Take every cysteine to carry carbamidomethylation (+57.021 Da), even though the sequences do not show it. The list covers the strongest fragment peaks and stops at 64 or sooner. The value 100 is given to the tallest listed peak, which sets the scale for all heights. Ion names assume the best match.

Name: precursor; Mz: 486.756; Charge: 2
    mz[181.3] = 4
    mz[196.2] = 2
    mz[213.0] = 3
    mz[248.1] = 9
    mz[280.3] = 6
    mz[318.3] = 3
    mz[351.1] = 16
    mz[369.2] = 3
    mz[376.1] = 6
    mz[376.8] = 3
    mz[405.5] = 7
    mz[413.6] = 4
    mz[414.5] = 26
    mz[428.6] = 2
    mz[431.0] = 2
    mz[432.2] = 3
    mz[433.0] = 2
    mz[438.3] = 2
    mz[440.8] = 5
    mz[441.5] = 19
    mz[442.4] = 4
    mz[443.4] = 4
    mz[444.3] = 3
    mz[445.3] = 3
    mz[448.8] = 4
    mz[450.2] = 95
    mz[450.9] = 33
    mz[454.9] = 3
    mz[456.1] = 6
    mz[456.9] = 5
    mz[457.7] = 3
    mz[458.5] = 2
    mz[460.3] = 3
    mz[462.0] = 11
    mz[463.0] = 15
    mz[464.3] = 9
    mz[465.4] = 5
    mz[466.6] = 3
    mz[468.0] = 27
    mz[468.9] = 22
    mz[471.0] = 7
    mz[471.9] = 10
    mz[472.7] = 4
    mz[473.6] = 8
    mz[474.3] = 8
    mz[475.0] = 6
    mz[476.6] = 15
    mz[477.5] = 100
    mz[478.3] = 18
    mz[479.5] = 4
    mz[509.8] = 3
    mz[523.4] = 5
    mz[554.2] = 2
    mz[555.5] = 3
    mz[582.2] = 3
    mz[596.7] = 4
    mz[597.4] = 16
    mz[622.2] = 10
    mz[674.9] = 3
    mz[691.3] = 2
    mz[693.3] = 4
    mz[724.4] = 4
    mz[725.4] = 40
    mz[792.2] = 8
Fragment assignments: b2 248.1, y2 280.3, y3 351.1, b3 376.1, y4 450.2, parent-H2O++ 477.5, y5 597.4, b5 622.2, b6 693.3, y6 725.4, b7 792.2
Matches:
  SCQFVAVR(+6.02) - 99%
Mods: a heavy SILAC label on R8
Chemical formula: C35[13C]6H67N13O12S
Theoretical neutral mass: 971.4954 Da
From protein: Bifunctional glutamate/proline--tRNA ligase (Eprs1, Q8CGC7)
Residues: 1376-1383
Order not shown by the fragments: S1-C2

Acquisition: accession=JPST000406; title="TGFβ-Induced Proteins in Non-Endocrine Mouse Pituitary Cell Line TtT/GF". Sample: Mus musculus. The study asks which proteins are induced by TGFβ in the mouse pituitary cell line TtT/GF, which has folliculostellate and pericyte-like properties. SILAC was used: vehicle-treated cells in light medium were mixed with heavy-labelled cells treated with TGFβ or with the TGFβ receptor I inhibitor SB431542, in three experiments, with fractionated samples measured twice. Proteins were cut into peptides with trypsin. Spectrometer: LTQ Orbitrap. Low-resolution MS/MS; allow 0.5 m/z on fragment masses.